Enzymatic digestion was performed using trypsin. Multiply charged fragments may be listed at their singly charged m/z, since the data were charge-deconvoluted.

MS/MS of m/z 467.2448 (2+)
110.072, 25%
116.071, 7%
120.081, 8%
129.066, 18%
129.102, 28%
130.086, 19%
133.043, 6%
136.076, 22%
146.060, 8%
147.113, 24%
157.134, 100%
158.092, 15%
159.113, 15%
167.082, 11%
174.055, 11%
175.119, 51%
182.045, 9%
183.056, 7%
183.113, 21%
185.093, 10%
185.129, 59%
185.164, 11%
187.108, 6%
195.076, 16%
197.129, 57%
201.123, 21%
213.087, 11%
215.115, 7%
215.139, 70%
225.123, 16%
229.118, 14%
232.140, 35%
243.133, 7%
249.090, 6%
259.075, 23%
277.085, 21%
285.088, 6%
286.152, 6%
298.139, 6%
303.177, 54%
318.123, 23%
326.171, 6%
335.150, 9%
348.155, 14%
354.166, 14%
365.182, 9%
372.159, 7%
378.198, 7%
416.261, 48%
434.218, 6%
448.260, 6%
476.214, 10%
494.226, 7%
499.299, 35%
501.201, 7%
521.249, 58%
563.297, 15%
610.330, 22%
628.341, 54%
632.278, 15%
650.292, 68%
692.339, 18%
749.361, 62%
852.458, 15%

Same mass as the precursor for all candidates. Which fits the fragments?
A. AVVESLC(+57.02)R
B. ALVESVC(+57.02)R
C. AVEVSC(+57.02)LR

B; ALVESVC(+57.02)R.

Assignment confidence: 99%
Fragment assignments: {"133.043": "immonium C(cam)", "157.134": "a2", "158.092": "y1-NH3", "175.119": "y1", "185.129": "b2", "318.123": "y2-NH3", "335.150": "y2", "434.218": "y3", "521.249": "y4", "632.278": "y5-H2O", "650.292": "y5", "749.361": "y6"}